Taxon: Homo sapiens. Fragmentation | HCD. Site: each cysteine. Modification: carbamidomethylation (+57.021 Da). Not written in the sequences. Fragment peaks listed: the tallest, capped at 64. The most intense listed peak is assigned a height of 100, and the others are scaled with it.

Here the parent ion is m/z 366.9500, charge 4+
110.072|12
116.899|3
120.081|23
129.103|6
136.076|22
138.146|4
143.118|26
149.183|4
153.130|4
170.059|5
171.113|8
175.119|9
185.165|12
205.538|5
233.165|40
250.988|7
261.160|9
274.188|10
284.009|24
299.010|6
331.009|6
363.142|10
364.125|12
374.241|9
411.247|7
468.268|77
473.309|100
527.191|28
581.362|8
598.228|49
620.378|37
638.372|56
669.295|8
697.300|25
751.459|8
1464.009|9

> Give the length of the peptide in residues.
13 amino acid residues.

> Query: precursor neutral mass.
Using (m/z − 1.00728) × 4, the mass is 1463.771 Da.

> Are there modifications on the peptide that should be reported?
The answer is no.

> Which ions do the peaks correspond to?
110.072 = H immonium, 136.076 = Y immonium, 143.118 = internal AV-CO, 171.113 = internal AV, 175.119 = y1, 274.188 = y2, 363.142 = b3-H2O, 364.125 = b3-NH3, 411.247 = y3, 468.268 = y4, 527.191 = b4-NH3, 598.228 = b5-NH3, 638.372 = y6, 697.300 = b6-NH3, 751.459 = y7

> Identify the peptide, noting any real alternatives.
1. QDHYAVLGLGHVR [strong, 90%]

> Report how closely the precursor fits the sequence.
Compared with the calculated m/z (366.9481), the error amounts to +5.1 ppm.

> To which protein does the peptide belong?
DnaJ homolog subfamily C member 2 (DNAJC2, Q99543), residues 87 to 99.